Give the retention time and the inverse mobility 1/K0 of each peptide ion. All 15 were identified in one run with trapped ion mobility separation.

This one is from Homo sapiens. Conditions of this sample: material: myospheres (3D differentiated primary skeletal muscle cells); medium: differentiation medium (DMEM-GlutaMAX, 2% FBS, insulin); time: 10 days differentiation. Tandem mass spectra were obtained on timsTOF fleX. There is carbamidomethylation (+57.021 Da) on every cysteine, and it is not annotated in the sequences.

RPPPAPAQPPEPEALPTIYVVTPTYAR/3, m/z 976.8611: 33.1 min, 1/K0 1.004
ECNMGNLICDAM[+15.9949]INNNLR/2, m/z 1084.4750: 31.8 min, 1/K0 1.142
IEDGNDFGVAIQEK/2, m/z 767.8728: 24.1 min, 1/K0 0.981
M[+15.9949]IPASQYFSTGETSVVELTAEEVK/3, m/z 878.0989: 37.6 min, 1/K0 1.041
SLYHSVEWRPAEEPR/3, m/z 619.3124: 19.2 min, 1/K0 0.862
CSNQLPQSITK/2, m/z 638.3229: 15.2 min, 1/K0 0.895
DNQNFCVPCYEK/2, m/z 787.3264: 22.3 min, 1/K0 0.975
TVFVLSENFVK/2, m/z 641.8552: 33.7 min, 1/K0 0.920
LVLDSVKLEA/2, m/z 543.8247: 30.4 min, 1/K0 0.854
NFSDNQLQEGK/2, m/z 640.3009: 13.4 min, 1/K0 0.885
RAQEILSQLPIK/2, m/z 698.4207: 26.5 min, 1/K0 0.976
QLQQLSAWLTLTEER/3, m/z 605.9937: 39.9 min, 1/K0 0.862
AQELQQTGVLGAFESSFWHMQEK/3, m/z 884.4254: 40.8 min, 1/K0 1.064
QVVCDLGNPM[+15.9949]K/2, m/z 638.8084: 14.3 min, 1/K0 0.888
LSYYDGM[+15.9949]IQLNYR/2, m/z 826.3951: 29.7 min, 1/K0 1.032